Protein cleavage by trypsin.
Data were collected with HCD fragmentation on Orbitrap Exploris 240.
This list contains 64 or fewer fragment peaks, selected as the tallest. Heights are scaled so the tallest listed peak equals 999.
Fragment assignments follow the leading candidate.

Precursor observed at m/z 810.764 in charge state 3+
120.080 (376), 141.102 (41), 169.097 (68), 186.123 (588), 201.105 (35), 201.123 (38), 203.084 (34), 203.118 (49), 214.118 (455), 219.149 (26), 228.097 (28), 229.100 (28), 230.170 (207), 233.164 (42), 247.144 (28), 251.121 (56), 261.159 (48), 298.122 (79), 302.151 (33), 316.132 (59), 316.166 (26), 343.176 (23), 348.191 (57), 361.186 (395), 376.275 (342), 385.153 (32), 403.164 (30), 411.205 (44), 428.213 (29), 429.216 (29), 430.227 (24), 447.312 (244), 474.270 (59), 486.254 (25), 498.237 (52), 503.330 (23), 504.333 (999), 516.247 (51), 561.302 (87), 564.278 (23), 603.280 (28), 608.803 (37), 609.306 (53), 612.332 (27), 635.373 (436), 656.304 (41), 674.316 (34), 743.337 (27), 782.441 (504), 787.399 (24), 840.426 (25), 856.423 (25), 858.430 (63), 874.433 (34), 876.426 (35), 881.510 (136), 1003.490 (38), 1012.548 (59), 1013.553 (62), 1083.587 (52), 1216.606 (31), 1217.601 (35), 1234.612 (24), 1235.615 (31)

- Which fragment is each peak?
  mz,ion
376.28,y(1)
447.31,y(2)
504.33,y(3)
635.37,y(4)
782.44,y(5)
881.51,y(6)
1012.55,y(7)
1083.59,y(8)
214.12,b(2)
361.19,b(3)
474.27,b(4)
561.30,b(5)
876.43,b(8)
1234.61,b(12)
343.18,b(3)-H2O
1216.61,b(12)-H2O
186.12,a(2)
201.11,int PM-CO
201.12,int LS
203.08,int AM
219.15,int VF-CO
229.10,int PM
233.16,int FL-CO
247.14,int VF
261.16,int FL
298.12,int SPM-H2O
302.15,int AMV
316.13,int SPM
316.17,int LAM
348.19,int FLS
403.16,int SPMS
429.22,int LSPM
516.25,int PMSIS
603.28,int PMSISS
120.08,F immonium
230.17,tag ion
1013.55,y(7) 13C
1217.60,b(12)-H2O 13C
1235.62,b(12) 13C

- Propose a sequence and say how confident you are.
  NVFLSPMSISSALAMVFMGAK[+229.1629] 99%